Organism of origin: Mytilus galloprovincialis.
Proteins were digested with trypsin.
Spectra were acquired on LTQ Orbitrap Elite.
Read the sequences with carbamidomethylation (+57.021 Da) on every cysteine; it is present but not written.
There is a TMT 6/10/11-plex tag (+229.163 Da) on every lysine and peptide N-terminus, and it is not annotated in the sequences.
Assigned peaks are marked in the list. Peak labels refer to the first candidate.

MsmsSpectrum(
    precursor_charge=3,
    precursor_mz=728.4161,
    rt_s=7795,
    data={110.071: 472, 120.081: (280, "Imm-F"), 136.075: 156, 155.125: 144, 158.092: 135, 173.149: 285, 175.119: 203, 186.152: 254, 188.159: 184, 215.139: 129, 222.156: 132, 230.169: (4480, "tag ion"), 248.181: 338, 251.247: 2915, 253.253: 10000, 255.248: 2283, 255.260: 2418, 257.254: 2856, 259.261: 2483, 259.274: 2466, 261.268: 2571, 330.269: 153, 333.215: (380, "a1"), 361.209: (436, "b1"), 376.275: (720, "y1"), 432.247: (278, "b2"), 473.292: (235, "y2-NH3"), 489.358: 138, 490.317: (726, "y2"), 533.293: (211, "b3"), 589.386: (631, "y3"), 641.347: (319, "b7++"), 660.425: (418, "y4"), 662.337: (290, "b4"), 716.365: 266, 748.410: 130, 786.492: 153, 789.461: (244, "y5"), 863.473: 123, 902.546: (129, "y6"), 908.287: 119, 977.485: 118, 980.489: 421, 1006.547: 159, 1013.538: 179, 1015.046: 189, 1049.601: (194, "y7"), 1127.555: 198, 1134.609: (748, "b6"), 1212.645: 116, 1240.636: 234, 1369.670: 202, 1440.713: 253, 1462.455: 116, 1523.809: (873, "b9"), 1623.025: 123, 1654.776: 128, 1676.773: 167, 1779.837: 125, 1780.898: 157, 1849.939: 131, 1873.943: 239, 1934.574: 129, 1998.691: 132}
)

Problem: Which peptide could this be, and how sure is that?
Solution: MATEKDFLEAVNK
P(correct): 99%
Also possible: -

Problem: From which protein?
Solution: 26S proteasome regulatory subunit 7 (MGAL_10B022921, A0A8B6D816), residues 426 to 438.